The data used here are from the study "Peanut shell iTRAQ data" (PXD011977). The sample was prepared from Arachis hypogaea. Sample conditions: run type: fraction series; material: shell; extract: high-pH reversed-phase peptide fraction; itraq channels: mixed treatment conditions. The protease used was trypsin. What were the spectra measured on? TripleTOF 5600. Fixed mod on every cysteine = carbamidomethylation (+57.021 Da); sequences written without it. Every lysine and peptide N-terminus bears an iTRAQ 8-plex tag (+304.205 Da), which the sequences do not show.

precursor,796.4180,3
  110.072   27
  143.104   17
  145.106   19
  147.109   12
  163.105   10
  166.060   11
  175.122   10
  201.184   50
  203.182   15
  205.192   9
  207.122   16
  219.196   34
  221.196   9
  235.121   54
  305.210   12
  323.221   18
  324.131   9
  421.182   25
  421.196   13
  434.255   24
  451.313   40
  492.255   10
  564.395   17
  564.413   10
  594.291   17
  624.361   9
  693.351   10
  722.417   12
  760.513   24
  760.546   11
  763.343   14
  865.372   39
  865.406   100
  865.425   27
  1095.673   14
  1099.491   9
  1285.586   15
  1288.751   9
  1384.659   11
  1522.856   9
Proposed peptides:
1. ECVGDPHADVENPVLK | almost certain, 99%
Modifications: only the fixed ones
Formula: C89[13C]14H167N27[15N]2O33S
Monoisotopic mass: 2386.2412 Da
Intensity explained: 44%
Bond coverage: 10 of 15
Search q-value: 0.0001
Order taken from the database: G4-D5, P6-H7, A8-D9, E11-N12, P13-V14
Assigned peaks:
y1	451.31
y2	564.40
y4	760.51
y9	1288.75
y11	1522.86
b1	434.26
b2	594.29
b3	693.35
b5	865.41
b9	1285.59
b10	1384.66
int HAD	324.13
int DPHA	421.18
H immonium	110.07
tag ion	305.21